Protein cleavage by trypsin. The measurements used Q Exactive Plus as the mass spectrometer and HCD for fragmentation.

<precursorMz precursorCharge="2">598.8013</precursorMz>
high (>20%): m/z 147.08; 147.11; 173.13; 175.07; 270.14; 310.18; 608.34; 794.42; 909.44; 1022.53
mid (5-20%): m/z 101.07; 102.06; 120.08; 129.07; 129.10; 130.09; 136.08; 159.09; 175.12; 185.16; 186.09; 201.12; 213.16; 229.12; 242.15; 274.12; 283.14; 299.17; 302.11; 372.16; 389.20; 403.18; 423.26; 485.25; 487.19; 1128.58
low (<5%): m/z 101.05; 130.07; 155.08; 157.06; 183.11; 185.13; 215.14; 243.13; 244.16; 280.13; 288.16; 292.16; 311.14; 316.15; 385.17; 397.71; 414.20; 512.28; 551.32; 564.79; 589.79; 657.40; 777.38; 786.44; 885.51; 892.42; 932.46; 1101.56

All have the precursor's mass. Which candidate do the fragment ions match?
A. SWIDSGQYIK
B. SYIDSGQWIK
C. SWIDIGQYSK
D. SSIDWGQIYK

Choose D, SSIDWGQIYK.

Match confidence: secure
Peak assignments: 101.07 (imm(Q)) | 129.10 (y(1)-H2O) | 130.09 (y(1)-NH3) | 136.08 (imm(Y)) | 147.08 (a(2)) | 147.11 (y(1)) | 157.06 (b(2)-H2O) | 159.09 (imm(W)) | 173.13 (int. SI-CO) | 175.07 (b(2)) | 183.11 (int. SI-H2O) | 186.09 (int. GQ) | 201.12 (int. SI) | 229.12 (int. ID) | 242.15 (int. QI) | 270.14 (b(3)-H2O) | 274.12 (int. DW-CO) | 288.16 (b(3)) | 292.16 (y(2)-H2O) | 299.17 (int. GQI) | 302.11 (int. DW) | 310.18 (y(2)) | 316.15 (int. SID) | 372.16 (int. WGQ) | 385.17 (b(4)-H2O) | 389.20 (y(6)-NH3^2) | 397.71 (y(6)^2) | 403.18 (b(4)) | 423.26 (y(3)) | 485.25 (int. WGQI) | 487.19 (int. DWGQ) | 551.32 (y(4)) | 589.79 (parent-H2O^2) | 608.34 (y(5)) | 794.42 (y(6)) | 892.42 (y(7)-NH3) | 909.44 (y(7)) | 1022.53 (y(8))